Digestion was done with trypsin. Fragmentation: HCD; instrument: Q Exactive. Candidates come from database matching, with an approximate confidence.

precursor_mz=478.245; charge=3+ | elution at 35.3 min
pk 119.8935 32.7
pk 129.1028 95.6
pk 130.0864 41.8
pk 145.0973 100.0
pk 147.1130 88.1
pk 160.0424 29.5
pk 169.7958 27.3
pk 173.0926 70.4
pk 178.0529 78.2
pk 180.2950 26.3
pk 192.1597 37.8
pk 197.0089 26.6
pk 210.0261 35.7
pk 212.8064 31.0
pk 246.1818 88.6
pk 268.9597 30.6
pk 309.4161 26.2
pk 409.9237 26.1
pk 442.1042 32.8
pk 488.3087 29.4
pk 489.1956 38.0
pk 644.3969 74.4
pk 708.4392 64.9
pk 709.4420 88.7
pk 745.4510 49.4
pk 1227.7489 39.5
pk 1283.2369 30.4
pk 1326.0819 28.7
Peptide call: TANSDQATGVEIVK
Assignment confidence: 0.99
Matched intensity: 49%
Bonds covered: 7 of 13
Neutral mass: 1431.713 Da
Order taken from the database: T1-A2, N3-D5, Q6-A7, G9-V10, E11-I12
Peaks accounted for: 129.1028 [y1-H2O]; 130.0864 [y1-NH3]; 145.0973 [a2]; 147.1130 [y1]; 173.0926 [b2]; 246.1818 [y2]; 488.3087 [y4]; 489.1956 [b5]; 644.3969 [y6]; 745.4510 [y7]